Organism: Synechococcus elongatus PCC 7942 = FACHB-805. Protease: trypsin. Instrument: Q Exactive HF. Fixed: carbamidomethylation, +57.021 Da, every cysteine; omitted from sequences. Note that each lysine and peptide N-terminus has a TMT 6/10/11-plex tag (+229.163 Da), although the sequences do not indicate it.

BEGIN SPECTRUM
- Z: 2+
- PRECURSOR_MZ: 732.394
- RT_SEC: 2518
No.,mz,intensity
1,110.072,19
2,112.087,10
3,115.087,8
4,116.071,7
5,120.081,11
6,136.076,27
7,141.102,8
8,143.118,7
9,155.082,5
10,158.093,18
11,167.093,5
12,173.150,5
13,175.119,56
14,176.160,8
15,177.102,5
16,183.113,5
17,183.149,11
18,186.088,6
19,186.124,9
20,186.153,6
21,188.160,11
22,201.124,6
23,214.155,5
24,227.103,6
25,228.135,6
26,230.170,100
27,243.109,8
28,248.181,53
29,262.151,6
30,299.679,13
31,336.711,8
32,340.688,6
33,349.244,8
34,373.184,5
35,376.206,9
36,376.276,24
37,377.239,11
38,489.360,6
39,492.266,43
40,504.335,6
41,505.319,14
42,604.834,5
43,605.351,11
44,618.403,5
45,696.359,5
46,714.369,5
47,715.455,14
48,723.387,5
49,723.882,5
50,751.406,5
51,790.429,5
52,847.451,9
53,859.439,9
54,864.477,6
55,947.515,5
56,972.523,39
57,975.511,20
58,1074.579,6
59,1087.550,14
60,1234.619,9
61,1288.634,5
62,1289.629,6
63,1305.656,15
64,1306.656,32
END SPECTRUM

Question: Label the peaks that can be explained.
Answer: imm. R-NH3 at 112.09; imm. F at 120.08; y1-NH3 at 158.09; y1 at 175.12; tag ion at 230.17; internal QGG at 243.11; y2 at 262.15; a1 at 349.24; y3-NH3 at 373.18; b1 at 377.24; b2 at 492.27; b3 at 605.35; prec-H2O²⁺ at 723.39; prec-NH3²⁺ at 723.88; b5 at 790.43; b6 at 847.45; y8 at 859.44; a7 at 947.52; y9 at 972.52; b7 at 975.51; b8 at 1074.58; y10 at 1087.55

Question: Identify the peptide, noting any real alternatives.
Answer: FDLQGGQVQSR
Certainty: firm, 99%
Competing matches: n/a

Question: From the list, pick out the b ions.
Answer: b1, b2, b3, b5, b6, b7 and b8.